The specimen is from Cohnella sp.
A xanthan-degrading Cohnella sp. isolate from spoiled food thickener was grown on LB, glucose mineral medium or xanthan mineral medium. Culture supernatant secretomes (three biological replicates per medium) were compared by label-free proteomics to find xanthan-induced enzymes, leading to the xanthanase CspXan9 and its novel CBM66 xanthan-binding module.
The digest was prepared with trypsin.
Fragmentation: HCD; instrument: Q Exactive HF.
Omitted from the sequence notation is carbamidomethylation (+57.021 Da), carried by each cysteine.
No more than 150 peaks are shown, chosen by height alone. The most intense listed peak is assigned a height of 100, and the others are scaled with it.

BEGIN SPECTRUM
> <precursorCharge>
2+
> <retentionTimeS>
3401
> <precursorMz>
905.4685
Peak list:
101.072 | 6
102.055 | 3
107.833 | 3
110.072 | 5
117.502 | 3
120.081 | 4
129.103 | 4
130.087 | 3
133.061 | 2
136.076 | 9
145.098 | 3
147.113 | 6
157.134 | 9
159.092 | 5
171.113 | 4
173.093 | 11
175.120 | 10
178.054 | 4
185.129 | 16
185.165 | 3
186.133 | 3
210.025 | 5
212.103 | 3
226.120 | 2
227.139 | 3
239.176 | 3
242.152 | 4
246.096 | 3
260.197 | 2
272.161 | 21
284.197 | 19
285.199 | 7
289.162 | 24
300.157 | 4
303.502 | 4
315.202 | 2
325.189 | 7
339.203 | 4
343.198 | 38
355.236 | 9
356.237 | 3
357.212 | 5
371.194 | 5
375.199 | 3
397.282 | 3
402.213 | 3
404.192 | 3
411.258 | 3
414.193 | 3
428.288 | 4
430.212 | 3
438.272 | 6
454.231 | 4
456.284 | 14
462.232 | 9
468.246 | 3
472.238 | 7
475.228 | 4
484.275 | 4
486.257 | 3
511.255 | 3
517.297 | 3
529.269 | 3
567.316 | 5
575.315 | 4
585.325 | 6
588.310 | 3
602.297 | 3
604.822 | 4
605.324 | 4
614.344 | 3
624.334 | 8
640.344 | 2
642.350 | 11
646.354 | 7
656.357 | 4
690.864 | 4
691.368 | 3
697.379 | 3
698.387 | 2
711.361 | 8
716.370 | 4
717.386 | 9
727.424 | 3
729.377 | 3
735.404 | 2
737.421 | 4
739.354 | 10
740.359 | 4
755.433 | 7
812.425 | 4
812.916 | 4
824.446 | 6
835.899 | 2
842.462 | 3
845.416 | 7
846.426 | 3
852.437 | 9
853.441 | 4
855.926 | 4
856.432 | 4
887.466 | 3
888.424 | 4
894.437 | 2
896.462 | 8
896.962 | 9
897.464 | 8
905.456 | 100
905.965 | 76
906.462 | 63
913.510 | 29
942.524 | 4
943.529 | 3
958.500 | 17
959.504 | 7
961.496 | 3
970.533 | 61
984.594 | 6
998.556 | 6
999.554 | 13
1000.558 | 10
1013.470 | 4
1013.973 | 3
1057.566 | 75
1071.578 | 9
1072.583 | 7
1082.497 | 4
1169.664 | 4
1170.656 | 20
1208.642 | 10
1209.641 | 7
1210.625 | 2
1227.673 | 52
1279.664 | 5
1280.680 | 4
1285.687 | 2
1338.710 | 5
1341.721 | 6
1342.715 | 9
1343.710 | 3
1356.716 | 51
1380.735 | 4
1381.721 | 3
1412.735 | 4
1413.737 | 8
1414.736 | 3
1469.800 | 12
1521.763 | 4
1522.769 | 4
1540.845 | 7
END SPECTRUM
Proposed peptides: no confident match